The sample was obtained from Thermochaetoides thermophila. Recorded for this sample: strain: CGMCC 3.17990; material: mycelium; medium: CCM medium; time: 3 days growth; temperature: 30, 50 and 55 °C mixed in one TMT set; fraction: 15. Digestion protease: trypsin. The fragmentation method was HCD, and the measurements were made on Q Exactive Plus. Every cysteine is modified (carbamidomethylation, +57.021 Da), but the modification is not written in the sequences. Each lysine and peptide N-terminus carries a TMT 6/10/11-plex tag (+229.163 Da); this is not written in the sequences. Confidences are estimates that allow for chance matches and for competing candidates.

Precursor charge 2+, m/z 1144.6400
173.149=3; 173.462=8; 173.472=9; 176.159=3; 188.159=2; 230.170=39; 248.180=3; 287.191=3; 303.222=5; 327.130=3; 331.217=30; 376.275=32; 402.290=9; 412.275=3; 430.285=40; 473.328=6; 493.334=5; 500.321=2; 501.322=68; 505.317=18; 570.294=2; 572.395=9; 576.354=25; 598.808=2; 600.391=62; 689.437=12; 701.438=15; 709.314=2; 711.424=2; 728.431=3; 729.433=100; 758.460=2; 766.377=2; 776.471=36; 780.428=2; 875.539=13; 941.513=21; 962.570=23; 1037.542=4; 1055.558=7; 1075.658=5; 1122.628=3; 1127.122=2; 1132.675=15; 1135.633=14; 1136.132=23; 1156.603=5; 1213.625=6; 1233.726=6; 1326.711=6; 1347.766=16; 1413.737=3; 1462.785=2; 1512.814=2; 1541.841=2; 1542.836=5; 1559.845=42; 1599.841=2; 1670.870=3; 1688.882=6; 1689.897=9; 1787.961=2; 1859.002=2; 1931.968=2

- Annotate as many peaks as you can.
  376.275 (y1 +K) | 505.317 (y2 +E) | 576.354 (y3 +A) | 689.437 (y4 +L) | 776.471 (y5 +S) | 875.539 (y6 +V) | 962.570 (y7 +S) | 1075.658 (y8 +L) | 1132.675 (y9 +G) | 1233.726 (y10 +T) | 1347.766 (y11 +N) | 1462.785 (y12 +D) | 1559.845 (y13 +P) | 780.428 (y13^2+) | 1688.882 (y14 +E) | 1787.961 (y15 +V) | 1859.002 (y16 +A) | 331.217 (b1 +T) | 430.285 (b2 +V) | 501.322 (b3 +A) | 600.391 (b4 +V) | 729.433 (b5 +E) | 941.513 (b7 +PD) | 1055.558 (b8 +N) | 1156.603 (b9 +T) | 1213.625 (b10 +G) | 1326.711 (b11 +L) | 1413.737 (b12 +S) | 1512.814 (b13 +V) | 1599.841 (b14 +S) | 758.460 (y5-18) | 1541.841 (y13-18) | 1670.870 (y14-18) | 412.275 (b2-18) | 711.424 (b5-18) | 1037.542 (b8-18) | 303.222 (a1) | 402.290 (a2) | 473.328 (a3) | 572.395 (a4) | 701.438 (a5) | 1135.633 (prec-18^2+) | 1136.132 (prec-17^2+) | 327.130 (internal PDN) | 230.170 (cleaved tag) | 1689.897 (y14 iso1)

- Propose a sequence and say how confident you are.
  1) TVAVEPDNTGLSVSLAEK - very strong, 99%

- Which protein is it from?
  Redoxin domain-containing protein (CTHT_0017520, G0S2K2, Chaetomium thermophilum), residues 177 to 194.

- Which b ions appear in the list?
  b1, b2, b3, b4, b5, b7, b8, b9, b10, b11, b12, b13 and b14.

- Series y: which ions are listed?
  y1, y2, y3, y4, y5, y6, y7, y8, y9, y10, y11, y12, y13, y14, y15 and y16.

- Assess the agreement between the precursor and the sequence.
  Error in ppm: -1.0 (calculated m/z 1144.6411).